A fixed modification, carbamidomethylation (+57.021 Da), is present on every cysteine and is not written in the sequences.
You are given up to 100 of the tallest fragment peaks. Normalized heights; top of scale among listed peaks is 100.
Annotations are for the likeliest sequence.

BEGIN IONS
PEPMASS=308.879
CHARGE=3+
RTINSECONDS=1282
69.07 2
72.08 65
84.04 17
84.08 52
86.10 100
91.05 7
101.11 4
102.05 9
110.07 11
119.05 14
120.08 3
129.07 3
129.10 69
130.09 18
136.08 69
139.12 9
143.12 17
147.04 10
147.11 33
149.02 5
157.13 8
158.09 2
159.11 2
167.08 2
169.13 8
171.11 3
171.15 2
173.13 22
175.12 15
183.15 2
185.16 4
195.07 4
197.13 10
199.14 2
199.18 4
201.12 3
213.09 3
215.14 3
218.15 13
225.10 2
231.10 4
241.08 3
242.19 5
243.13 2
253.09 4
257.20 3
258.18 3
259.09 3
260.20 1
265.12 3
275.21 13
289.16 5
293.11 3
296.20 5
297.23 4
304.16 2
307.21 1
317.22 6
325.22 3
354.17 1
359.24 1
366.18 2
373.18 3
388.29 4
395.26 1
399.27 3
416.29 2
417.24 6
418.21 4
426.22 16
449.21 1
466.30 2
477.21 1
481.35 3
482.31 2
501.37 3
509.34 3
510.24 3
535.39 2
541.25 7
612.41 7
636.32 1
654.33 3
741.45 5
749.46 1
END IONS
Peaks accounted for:
147.11  y1+
218.15  y2+
317.22  y3+
159.11  y3++
416.29  y4+
258.18  y5++
612.41  y6+
509.34  b5+
129.10  y1-H2O+
130.09  y1-NH3+
201.12  y2-NH3+
296.20  b3-NH3+
197.13  b4-NH3++
157.13  a2+
481.35  a5+
325.22  int(KPV)
395.26  int(PVVV)
466.30  int(PVVVA)
72.08  imm V
84.08  imm K-NH3
86.10  imm L/I
101.11  imm K
Hits:
1. ALKPVVVAK 99%
Modified residues: none
Chemical formula: C44H81N11O10
Calculated mass: 923.6168 Da
Share of listed intensity explained: 52%
Bonds covered: 6 of 8
Protein: Putative elongation factor-1 beta,delta (A0A3Q0KBP0)
Protein's organism: Schistosoma mansoni
Neutral mass: 923.615 Da
Residues whose order the peaks leave open: A1-K3

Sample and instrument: Sample origin: Schistosoma mansoni. Recorded for this sample: material: male posterior third (back end); time: adult, 45 days after mouse infection; sex: male. Enzyme: trypsin.